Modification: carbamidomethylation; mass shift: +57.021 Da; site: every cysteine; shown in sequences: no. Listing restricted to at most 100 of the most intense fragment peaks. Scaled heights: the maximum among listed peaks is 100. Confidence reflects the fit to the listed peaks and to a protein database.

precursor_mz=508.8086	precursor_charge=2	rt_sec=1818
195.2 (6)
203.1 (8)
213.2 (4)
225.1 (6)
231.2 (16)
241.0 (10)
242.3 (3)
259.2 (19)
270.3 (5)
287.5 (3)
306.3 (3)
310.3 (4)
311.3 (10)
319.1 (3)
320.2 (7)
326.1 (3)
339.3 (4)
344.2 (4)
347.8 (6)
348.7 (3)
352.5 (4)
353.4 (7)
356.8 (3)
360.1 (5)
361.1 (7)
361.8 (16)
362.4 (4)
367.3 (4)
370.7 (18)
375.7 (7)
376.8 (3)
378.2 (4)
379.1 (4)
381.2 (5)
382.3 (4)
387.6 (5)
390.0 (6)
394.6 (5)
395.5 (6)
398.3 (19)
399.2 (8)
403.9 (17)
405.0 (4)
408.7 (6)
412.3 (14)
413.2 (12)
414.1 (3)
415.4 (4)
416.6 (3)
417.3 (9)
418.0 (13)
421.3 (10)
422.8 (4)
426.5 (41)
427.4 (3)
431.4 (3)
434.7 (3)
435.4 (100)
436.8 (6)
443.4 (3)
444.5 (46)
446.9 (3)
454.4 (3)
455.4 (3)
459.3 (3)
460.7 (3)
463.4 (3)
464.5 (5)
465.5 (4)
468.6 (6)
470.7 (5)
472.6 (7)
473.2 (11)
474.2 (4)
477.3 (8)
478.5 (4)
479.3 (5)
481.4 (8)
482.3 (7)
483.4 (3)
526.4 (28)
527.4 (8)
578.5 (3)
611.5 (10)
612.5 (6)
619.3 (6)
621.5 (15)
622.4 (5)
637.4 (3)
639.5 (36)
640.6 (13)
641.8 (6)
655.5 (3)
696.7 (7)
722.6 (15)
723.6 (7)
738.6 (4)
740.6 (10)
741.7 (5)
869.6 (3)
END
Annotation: 378.2 (y3); 619.3 (y5); 270.3 (b2); 398.3 (b3); 526.4 (b4); 639.5 (b5); 740.6 (b6); 869.6 (b7); 435.4 (b7++); 259.2 (y2-H2O); 473.2 (y4-H2O); 381.2 (b3-NH3); 621.5 (b5-H2O); 722.6 (b6-H2O); 426.5 (b7-H2O++); 242.3 (a2); 474.2 (y4-H2O 13C); 527.4 (b4 13C); 640.6 (b5 13C); 741.7 (b6 13C)
What it could be:
#1 RLKKLTEE - near certain
Molecular formula: C44H81N13O14
Calculated monoisotopic mass: 1015.6026 Da
Precursor error: +0.1 ppm
Explained intensity: 41%
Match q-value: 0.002
Protein: Switch-activating protein 1 (sap1, P40847)
Residues: 149-156
Taxon: Schizosaccharomyces pombe
Precursor neutral mass: 1015.603 Da

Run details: The analysed material came from Schizosaccharomyces pombe OY26. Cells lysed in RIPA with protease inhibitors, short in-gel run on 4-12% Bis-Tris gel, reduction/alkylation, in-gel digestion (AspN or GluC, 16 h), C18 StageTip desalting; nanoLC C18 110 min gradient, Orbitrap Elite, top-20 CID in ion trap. Sample conditions: strain: oy26; material: whole cell lysate; extract: in-gel digest with GluC. The peptides come from proteins digested with Glu-C. MS2 spectra: CID, acquired on LTQ Orbitrap Elite. Fragment tolerance: 0.5 m/z.